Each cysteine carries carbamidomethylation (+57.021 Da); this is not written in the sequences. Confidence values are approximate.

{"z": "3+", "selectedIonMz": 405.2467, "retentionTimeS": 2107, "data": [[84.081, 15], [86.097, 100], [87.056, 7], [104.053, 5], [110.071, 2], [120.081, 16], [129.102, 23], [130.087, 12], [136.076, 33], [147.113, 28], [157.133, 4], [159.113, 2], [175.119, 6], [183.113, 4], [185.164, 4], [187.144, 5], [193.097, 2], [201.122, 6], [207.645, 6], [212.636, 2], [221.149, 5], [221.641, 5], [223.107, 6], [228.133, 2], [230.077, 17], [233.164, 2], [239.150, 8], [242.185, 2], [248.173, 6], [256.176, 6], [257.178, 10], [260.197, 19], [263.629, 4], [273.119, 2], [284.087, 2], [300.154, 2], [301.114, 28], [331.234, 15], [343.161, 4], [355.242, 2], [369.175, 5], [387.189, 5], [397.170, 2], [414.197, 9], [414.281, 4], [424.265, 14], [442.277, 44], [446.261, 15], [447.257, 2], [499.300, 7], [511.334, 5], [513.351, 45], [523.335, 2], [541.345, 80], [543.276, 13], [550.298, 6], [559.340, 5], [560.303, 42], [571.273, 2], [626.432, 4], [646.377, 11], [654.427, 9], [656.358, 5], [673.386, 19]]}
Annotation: 86.097 = Imm-L/I, 541.345 = b5, 513.351 = a5, 442.277 = b4, 560.303 = y5, 147.113 = y1, 301.114 = internal NDA, 129.102 = y1-H2O, 673.386 = y6, 260.197 = y2, 230.077 = internal ND, 120.081 = b2-NH3²⁺, 331.234 = y3, 446.261 = y4, 84.081 = Imm-K-NH3, 424.265 = b4-H2O, 543.276 = y5-NH3, 130.087 = y1-NH3, 654.427 = b6, 414.197 = internal LNDA, 239.150 = b2-NH3, 87.056 = Imm-N, 256.176 = b2, 656.358 = y6-NH3, 221.641 = b4²⁺, 626.432 = a6, 343.161 = internal LND, 414.281 = a4, 212.636 = b4-H2O²⁺, 228.133 = internal LN, 300.154 = internal DAL, 523.335 = b5-H2O, 242.185 = y2-H2O, 355.242 = b3
Peptide call: VRVSVLNDALK
Probability correct: 0.99
Competing matches: none close
Modified residues: none
Formula: C53H96N16O16
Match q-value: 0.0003
Order taken from the database: V1-R2

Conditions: Experimental condition: organism: Frankia alni; strain: ACN14a. The peptides result from digestion with trypsin. Run on Q Exactive HF.